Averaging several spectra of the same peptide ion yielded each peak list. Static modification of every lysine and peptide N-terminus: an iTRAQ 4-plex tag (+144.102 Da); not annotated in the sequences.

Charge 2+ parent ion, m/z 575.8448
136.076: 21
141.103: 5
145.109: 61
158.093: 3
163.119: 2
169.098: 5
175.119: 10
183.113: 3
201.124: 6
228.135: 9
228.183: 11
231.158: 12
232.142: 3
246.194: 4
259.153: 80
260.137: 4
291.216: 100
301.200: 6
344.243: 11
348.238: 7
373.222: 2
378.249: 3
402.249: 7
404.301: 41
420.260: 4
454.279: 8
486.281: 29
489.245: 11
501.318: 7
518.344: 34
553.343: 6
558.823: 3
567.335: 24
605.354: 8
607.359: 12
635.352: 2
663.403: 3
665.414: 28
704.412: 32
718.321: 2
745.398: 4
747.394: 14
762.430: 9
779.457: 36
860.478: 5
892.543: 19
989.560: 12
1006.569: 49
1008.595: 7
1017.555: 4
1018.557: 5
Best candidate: NINFNLK (confidence 0.99)
Chemical formula: C47[13C]6H87N13[15N]2O13 | Theoretical neutral mass: 1149.6750 Da | Share of listed intensity explained: 67% | Backbone bonds with an ion: 6 of 6 | Stretches of unproven order: none
Fragment matches: tag ion (145.109), int(IN) (228.135), a1 (231.158), b1 (259.153), y1 (291.216), a2 (344.243), y2 (404.301), b3 (486.281), int(INFN) (489.245), y3-NH3 (501.318), y3 (518.344), parent-NH3²⁺ (567.335), y4 (665.414), b5 (747.394), y5-NH3 (762.430), y5 (779.457), b6 (860.478), y6 (892.543)

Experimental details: Sample: Plasmodium falciparum. Which fragmentation method? HCD.